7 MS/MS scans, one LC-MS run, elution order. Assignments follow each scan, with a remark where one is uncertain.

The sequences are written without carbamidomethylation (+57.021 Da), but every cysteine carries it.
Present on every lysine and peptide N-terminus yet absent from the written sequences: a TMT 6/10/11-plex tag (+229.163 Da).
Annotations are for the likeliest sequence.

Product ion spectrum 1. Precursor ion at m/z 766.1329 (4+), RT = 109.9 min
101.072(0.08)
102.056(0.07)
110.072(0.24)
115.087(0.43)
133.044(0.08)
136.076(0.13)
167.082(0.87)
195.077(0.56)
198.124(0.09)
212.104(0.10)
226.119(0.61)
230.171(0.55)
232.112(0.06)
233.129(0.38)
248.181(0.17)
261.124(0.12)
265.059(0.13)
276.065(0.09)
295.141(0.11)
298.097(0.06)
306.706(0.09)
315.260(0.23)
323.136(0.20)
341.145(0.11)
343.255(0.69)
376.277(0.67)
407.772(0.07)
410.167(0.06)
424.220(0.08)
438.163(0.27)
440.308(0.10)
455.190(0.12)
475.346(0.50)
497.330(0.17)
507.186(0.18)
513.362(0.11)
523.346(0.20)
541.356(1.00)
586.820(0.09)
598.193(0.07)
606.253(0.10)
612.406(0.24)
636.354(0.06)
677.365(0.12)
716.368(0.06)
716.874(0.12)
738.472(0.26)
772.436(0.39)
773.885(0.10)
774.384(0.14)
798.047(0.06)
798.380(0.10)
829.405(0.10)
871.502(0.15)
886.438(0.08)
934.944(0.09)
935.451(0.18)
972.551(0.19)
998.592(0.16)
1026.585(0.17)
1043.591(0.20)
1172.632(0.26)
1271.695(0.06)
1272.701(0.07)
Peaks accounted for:
- y1 +K, 376.277
- y2 +V, 475.346
- y3 +H, 612.406
- y3++, 306.706
- y4 +C, 772.436
- y5 +V, 871.502
- y6 +T, 972.551
- y7 +A, 1043.591
- y8 +E, 1172.632
- y8++, 586.820
- y9 +V, 1271.695
- y9++, 636.354
- y10++ +C, 716.368
- y11++ +D, 773.885
- y13++ +PQ, 886.438
- b1 +L, 343.255
- b2 +P, 440.308
- b3 +T, 541.356
- b7, 1026.585
- y12-NH3++, 829.405
- b3-H2O, 523.346
- a1, 315.260
- a3, 513.362
- a7, 998.592
- int(PQ-CO), 198.124
- int(PQ), 226.119
- int(PY-CO), 233.129
- int(PY), 261.124
- int(PS(ph)), 265.059
- int(DC), 276.065
- int(CH), 298.097
- int(PQD), 341.145
- int(PTPQ), 424.220
- immonium Q, 101.072
- immonium E, 102.056
- immonium H, 110.072
- immonium C(cam), 133.044
- immonium Y, 136.076
- whole tag, 230.171
- y11++ isotope, 774.384
- y9 isotope, 1272.701
Sequence: LPTPQPYPS(ph)PQDCVEATVCHVK
Est. probability: 98%
Alternative assignments: none
PTMs: phosphorylation on S9 | Molecular formula: C126[13C]8H212N31[15N]2O42PS2 | Intensity explained: 67% | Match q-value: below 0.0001 | Observed mass: 3060.502 Da | Residues the ladder does not order: P4-Y7, P8-S9, P10-Q11

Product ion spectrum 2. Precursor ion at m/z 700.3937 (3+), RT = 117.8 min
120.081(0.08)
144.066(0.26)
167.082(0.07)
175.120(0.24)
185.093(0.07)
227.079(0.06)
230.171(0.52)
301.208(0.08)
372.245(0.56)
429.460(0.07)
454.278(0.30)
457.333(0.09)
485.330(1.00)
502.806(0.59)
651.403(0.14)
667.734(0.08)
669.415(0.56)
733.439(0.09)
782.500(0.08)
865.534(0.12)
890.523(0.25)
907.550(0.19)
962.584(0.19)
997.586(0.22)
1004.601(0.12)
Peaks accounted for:
- y1 +R, 175.120
- b1 +A, 301.208
- b2 +A, 372.245
- b3 +L, 485.330
- b5 +PS, 669.415
- b6 +L, 782.500
- b8 +TN, 997.586
- y8-H3PO4, 907.550
- y8-H3PO4++, 454.278
- y9-H3PO4, 1004.601
- y9-H3PO4++, 502.806
- b5-H2O, 651.403
- b7-H2O, 865.534
- a3, 457.333
- precursor-H3PO4+++, 667.734
- int(PS-H2O), 167.082
- int(PS), 185.093
- whole tag, 230.171
Sequence: AALPSLTNPPSLS(ph)PIRR
Est. probability: 50%
Alternative assignments: AALPSLTNPPS(ph)LSPIRR (50%)
Observed mass: 2098.159 Da

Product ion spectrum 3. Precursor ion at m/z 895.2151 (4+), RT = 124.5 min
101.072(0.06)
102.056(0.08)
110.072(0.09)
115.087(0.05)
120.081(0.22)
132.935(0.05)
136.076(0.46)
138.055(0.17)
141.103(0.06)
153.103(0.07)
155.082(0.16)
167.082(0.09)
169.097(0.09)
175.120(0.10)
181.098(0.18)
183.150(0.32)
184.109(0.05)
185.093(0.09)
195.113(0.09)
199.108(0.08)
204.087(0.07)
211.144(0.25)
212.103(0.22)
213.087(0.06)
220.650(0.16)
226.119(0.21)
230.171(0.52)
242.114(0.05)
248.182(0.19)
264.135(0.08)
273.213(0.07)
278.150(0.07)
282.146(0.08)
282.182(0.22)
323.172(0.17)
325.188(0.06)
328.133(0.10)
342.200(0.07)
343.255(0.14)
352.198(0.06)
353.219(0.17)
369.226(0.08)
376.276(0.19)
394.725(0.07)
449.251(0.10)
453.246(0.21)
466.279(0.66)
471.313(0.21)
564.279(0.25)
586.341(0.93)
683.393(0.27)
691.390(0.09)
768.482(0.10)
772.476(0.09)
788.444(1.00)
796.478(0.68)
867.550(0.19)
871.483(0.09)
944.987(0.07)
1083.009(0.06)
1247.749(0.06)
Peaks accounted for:
- y1 +R, 175.120
- y3 +PP, 369.226
- y4 +P, 466.279
- y6 +PQ, 691.390
- y7 +P, 788.444
- y7++, 394.725
- b1 +L, 343.255
- b2 +Q, 471.313
- b3 +D, 586.341
- b4 +P, 683.393
- b5 +L, 796.478
- b10, 1247.749
- y3-NH3, 352.198
- y4-NH3, 449.251
- y8-H3PO4, 871.483
- a5, 768.482
- int(AP-CO), 141.103
- int(GP), 155.082
- int(PS-H2O), 167.082
- int(AP), 169.097
- int(PT-H2O), 181.098
- int(PL-CO), 183.150
- int(PN-CO), 184.109
- int(PS), 185.093
- int(PP), 195.113
- int(PT), 199.108
- int(PL), 211.144
- int(PN), 212.103
- int(DP), 213.087
- int(PQ), 226.119
- int(PSG), 242.114
- int(PPS-H2O), 264.135
- int(PPS), 282.146
- int(PIA), 282.182
- int(PQP), 323.172
- int(PNL), 325.188
- int(PIAA), 353.219
- int(QPNL), 453.246
- int(PPSGPQ), 564.279
- immonium Q, 101.072
- immonium E, 102.056
- whole tag, 230.171
Sequence: LQDPLVPIAAPTM(ox)PPSGPQPNLET(ph)PPQPPPR
Est. probability: 85%
Alternative assignments: none
PTMs: oxidation on M13 and phosphorylation on T24 | Molecular formula: C155[13C]4H255N39[15N]O49PS | Intensity explained: 78% | Observed mass: 3576.831 Da | Residues the ladder does not order: V6-A10, P11-T24, P26-Q27

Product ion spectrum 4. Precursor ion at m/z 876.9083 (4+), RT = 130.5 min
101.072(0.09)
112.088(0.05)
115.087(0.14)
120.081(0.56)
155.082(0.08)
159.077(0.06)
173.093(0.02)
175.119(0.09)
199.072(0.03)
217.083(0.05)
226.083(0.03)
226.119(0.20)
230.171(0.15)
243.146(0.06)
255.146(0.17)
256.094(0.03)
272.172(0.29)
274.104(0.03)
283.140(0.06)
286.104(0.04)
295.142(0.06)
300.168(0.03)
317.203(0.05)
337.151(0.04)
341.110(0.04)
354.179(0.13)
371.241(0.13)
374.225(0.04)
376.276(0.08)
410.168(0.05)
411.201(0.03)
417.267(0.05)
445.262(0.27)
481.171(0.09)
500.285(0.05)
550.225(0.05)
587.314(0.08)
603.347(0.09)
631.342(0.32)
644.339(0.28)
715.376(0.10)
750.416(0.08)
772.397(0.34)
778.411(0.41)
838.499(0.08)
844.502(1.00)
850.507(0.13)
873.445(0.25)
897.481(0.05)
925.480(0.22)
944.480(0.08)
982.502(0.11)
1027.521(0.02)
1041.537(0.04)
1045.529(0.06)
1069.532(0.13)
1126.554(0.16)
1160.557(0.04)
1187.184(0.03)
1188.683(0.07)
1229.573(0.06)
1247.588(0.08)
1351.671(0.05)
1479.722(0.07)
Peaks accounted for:
- y1 +R, 175.119
- y2 +P, 272.172
- y3 +V, 371.241
- y4 +E, 500.285
- y5 +S, 587.314
- y6 +G, 644.339
- y7 +A, 715.376
- y8 +G, 772.397
- y9 +T, 873.445
- y10 +A, 944.480
- y11 +T, 1045.529
- y12 +D, 1160.557
- y13 +S, 1247.588
- b1 +S, 317.203
- b2 +G, 374.225
- b3 +A, 445.262
- b4 +W, 631.342
- b5 +F, 778.411
- b6 +F, 925.480
- b7 +G, 982.502
- b8 +S, 1069.532
- b9 +G, 1126.554
- b11 +PQ, 1351.671
- b12 +Q, 1479.722
- y2-NH3, 255.146
- y11-H2O, 1027.521
- y13-H2O, 1229.573
- a3, 417.267
- a4, 603.347
- a5, 750.416
- a6, 897.481
- a8, 1041.537
- int(GP), 155.082
- int(GT), 159.077
- int(TA), 173.093
- int(DT-H2O), 199.072
- int(DT), 217.083
- int(PQ), 226.119
- int(DGT-H2O), 256.094
- int(DGT), 274.104
- int(GPQ), 283.140
- int(PQQ), 354.179
- int(GPQQ), 411.201
- immonium Q, 101.072
- immonium R-NH3, 112.088
- immonium F, 120.081
- whole tag, 230.171
Sequence: SGAWFFGSGPQQPS(ph)QDGTLSDTATGAGSEVPR
Est. probability: 60%
Alternative assignments: SGAWFFGSGPQQPSQDGT(ph)LSDTATGAGSEVPR (30%); SGAWFFGSGPQQPSQDGTLS(ph)DTATGAGSEVPR (10%)
Observed mass: 3503.604 Da

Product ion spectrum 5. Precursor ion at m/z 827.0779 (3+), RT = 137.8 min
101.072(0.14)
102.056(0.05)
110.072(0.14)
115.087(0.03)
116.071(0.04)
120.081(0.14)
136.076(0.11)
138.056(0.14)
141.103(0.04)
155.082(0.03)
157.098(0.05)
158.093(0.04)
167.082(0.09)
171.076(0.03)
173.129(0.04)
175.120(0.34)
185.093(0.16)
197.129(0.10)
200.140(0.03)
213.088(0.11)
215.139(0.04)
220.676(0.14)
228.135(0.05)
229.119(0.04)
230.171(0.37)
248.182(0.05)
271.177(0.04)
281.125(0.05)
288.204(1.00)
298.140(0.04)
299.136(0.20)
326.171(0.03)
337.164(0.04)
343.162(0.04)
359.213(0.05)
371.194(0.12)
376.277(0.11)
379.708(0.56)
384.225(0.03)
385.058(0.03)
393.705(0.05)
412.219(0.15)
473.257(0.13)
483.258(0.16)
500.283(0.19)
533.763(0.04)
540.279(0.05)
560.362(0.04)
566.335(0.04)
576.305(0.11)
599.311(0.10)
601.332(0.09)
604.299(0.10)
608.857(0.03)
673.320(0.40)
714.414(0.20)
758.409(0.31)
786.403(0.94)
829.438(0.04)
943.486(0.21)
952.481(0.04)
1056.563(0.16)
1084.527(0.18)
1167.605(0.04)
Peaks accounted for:
- y1 +R, 175.120
- y2 +L, 288.204
- y4 +PD, 500.283
- y5 +T, 601.332
- y6 +L, 714.414
- y7 +D, 829.438
- y8 +N, 943.486
- y9 +L, 1056.563
- b1 +E, 359.213
- b2 +N, 473.257
- b3 +M, 604.299
- y1-NH3, 158.093
- y2-NH3, 271.177
- y4-NH3, 483.258
- y10-NH3, 1167.605
- b4-H3PO4, 673.320
- b5-H3PO4, 786.403
- b8-H3PO4, 1084.527
- a3, 576.305
- int(PS-CO), 157.098
- int(PS-H2O), 167.082
- int(PS), 185.093
- int(LT-H2O), 197.129
- int(NL-CO), 200.140
- int(PD), 213.088
- int(LT), 215.139
- int(NL), 228.135
- int(DL), 229.119
- int(PSN-H2O), 281.125
- int(PSN), 299.136
- int(PDL), 326.171
- int(LND), 343.162
- int(LPSN), 412.219
- int(PSNLQ), 540.279
- immonium Q, 101.072
- immonium E, 102.056
- whole tag, 230.171
Sequence: ENMS(ph)LPSNLQLNDLTPDLR
Est. probability: 99%
Alternative assignments: none
PTMs: phosphorylation on S4 | Molecular formula: C99[13C]4H173N27[15N]O38PS | Intensity explained: 71% | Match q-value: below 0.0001 | Observed mass: 2478.212 Da | Residues the ladder does not order: S4-Q10, P16-D17

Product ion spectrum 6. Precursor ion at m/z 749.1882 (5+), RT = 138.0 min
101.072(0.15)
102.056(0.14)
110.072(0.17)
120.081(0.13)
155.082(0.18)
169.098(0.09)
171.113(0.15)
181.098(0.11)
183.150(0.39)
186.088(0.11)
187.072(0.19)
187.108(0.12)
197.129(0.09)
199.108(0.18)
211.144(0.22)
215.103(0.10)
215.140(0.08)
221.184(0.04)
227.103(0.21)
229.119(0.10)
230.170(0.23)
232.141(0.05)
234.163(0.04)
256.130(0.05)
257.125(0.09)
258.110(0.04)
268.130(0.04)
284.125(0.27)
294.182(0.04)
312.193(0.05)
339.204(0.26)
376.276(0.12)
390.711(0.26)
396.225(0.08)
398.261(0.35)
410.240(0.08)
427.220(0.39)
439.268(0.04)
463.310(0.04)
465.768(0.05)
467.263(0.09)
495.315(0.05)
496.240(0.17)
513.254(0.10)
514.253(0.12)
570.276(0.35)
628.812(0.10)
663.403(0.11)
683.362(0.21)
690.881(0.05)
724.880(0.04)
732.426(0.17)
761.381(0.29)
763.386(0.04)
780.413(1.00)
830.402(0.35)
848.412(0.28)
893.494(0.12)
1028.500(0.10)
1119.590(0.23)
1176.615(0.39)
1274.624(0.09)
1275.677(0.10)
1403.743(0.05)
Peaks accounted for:
- y2 +GR, 232.141
- y5 +GSH, 513.254
- y6 +G, 570.276
- y7 +L, 683.362
- y8 +P, 780.413
- y8++, 390.711
- y9 +L, 893.494
- y11 +PE, 1119.590
- y12 +G, 1176.615
- y13 +V, 1275.677
- y15 +GA, 1403.743
- b2 +VS(ph), 496.240
- b5 +PPA, 761.381
- b6 +S, 848.412
- b10, 1274.624
- y8-NH3, 763.386
- b2-H3PO4, 398.261
- b3-H3PO4, 495.315
- b5-H3PO4, 663.403
- b6-H2O, 830.402
- b8-H2O, 1028.500
- int(GP), 155.082
- int(PA), 169.098
- int(LG), 171.113
- int(PT-H2O), 181.098
- int(PL-CO), 183.150
- int(QG), 186.088
- int(GE), 187.072
- int(DV-CO), 187.108
- int(TL-H2O), 197.129
- int(PT), 199.108
- int(PL), 211.144
- int(DV), 215.103
- int(TL), 215.140
- int(PE), 227.103
- int(LD), 229.119
- int(PAS), 256.130
- int(QGA), 257.125
- int(AGE), 258.110
- int(GPE), 284.125
- int(PTL-H2O), 294.182
- int(PTL), 312.193
- int(PLQ), 339.204
- int(PLQG), 396.225
- int(APLQ), 410.240
- int(PTLD), 427.220
- int(PLQGA), 467.263
- immonium Q, 101.072
- immonium E, 102.056
- immonium H, 110.072
- whole tag, 230.170
Sequence: VS(ph)PPASPTLDVELGAGEAPLQGAVGPELPLGGSHGR
Est. probability: 90%
Alternative assignments: none
PTMs: phosphorylation on S2 | Molecular formula: C158[13C]4H263N43[15N]O55P | Intensity explained: 90% | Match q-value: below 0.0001 | Observed mass: 3740.905 Da | Residues the ladder does not order: V1-S2, P3-A5, P7-D10, V11-Q21, G22-A23, P26-E27, G32-H34, G35-R36

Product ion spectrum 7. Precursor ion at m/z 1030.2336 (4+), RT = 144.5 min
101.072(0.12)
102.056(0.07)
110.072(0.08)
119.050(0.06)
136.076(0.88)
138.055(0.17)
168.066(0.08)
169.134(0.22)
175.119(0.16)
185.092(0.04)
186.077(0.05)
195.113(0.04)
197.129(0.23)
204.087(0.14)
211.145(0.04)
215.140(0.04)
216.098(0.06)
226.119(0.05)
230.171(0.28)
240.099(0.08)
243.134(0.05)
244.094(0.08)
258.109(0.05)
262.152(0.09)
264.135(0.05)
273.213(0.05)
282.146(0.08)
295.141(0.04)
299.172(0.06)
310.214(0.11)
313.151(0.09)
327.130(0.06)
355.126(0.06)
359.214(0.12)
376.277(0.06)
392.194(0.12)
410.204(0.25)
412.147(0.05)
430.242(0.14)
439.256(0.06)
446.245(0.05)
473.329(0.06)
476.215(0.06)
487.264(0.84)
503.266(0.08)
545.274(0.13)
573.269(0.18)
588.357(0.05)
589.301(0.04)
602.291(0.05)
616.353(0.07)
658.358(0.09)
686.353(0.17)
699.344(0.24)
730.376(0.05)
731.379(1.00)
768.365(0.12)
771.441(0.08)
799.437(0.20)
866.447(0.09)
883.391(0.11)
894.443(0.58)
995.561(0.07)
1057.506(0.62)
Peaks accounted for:
- y1 +R, 175.119
- y2 +S, 262.152
- y4 +PA, 430.242
- y5 +G, 487.264
- y6 +D, 602.291
- y7 +P, 699.344
- b1 +E, 359.214
- b2 +S, 446.245
- b3 +G, 503.266
- b4 +L, 616.353
- b5 +D, 731.379
- b6 +Y, 894.443
- b7 +Y, 1057.506
- y8-H3PO4, 768.365
- y9-H3PO4, 883.391
- a4, 588.357
- a6, 866.447
- int(PV-CO), 169.134
- int(PS), 185.092
- int(PP), 195.113
- int(PV), 197.129
- int(LP), 211.145
- int(LE-CO), 215.140
- int(SQ), 216.098
- int(GPA), 226.119
- int(EQ-H2O), 240.099
- int(LE), 243.134
- int(QD), 244.094
- int(EQ), 258.109
- int(PPS-H2O), 264.135
- int(PPS), 282.146
- int(PSQ-H2O), 295.141
- int(LPV), 310.214
- int(PSQ), 313.151
- int(PPSQ), 410.204
- int(PVLE), 439.256
- int(PSQY), 476.215
- int(PPSQY), 573.269
- int(PSQYL), 589.301
- int(PPSQYL), 686.353
- immonium Q, 101.072
- immonium E, 102.056
- immonium Y, 136.076
- whole tag, 230.171
Sequence: ESGLDYYPPSQYLLPVLEQDGAENTQDS(ph)PDGPASR
Est. probability: 90%
Alternative assignments: none
PTMs: phosphorylation on S28 | Molecular formula: C173[13C]4H267N43[15N]O67P | Intensity explained: 82% | Observed mass: 4116.905 Da | Residues the ladder does not order: P8-S28, P32-A33

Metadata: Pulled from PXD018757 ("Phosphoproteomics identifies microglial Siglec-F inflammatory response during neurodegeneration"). Derived from Mus musculus. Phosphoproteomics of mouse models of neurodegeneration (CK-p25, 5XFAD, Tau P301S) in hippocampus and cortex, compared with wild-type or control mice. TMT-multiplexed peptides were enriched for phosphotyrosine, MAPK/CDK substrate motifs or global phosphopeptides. Conditions of this sample: method: TMT labelled, phosphopeptide enrichment, LC-MS/MS. Proteins were digested with trypsin. Peptides were fragmented with HCD.